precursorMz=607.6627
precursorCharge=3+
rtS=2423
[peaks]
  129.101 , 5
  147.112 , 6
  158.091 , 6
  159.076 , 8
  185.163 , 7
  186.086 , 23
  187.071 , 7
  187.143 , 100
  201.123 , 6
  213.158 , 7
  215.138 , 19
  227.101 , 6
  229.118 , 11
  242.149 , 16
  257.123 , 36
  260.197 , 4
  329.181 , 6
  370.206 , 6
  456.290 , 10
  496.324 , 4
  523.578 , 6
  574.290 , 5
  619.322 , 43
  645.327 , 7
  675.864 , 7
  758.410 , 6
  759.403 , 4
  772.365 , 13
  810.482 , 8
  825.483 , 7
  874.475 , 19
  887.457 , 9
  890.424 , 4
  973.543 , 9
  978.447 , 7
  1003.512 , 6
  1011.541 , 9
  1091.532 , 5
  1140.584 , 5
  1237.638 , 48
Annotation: a2 = 187.143 | y11 = 1237.638 | y11++ = 619.322 | NAA internal = 257.123 | NA internal = 186.086 | b2 = 215.138 | y9 = 1011.541 | EG-CO internal = 159.076 | y7 = 825.483 | EG internal = 187.071 | VL-CO internal = 185.163 | y12++ = 675.864 | VL internal = 213.158 | PE internal = 227.101 | y1 = 147.112 | INAA internal = 370.206 | b3 = 329.181 | NA-CO internal = 158.091 | y10 = 1140.584 | y1-H2O = 129.101 | y2 = 260.197 | y4 = 496.324
Rank 1: TINAALPEGESELHVLK
P(correct): 0.99
Lower-ranked matches: none in contention
Modified residues: none
Molecular formula: C80H133N21O27
Precursor error: -0.9 ppm
Backbone bonds with an ion: 10 of 16
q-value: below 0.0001
Protein match: NOmpA Homolog (Drosophila nompA: no mechanoreceptor potential A) (noah-1, Q8T3B7)
Protein positions: 398-414
Neutral mass: 1819.966 Da
Order not fixed by the main ion series: T1-I2, G9-E10, S11-L13, H14-V15

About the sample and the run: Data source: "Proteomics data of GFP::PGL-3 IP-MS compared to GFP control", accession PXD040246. Biological source: Caenorhabditis elegans. Recorded for this sample: material: embryos; treatment: heat stress (26 °C); extract: GFP-Trap immunoprecipitation. The digesting enzyme was trypsin. Acquisition: HCD on Orbitrap Exploris 480.